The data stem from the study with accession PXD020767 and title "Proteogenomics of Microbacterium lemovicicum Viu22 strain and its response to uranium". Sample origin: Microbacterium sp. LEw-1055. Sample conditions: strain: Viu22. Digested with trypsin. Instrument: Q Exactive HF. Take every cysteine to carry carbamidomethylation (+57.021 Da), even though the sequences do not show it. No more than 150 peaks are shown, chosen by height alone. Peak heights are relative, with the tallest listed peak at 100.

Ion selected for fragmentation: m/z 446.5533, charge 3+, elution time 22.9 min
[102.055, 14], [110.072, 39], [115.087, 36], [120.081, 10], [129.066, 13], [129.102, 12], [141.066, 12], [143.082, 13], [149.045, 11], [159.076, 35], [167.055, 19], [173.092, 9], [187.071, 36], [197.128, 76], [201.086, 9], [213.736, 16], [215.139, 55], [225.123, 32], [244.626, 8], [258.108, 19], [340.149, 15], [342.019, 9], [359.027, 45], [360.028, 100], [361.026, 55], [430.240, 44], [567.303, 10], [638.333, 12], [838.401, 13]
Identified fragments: a2 at 215.139; y4 at 430.240; Imm-H at 110.072; b2-H2O at 225.123; internal-DAA at 258.108; b3-H2O at 340.149; a1 at 102.055; y8 at 838.401; y6 at 638.333; y5 at 567.303
Match: ELDAAAEAHGTPR
ID confidence: 0.90
Modifications: none
Chemical formula: C55H88N18O21
Theoretical neutral mass: 1336.6371 Da
Explained intensity: 32%
Bonds covered: 4 of 12
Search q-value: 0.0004
Residues whose order the peaks leave open: E1-A5, A6-E7, G10-R13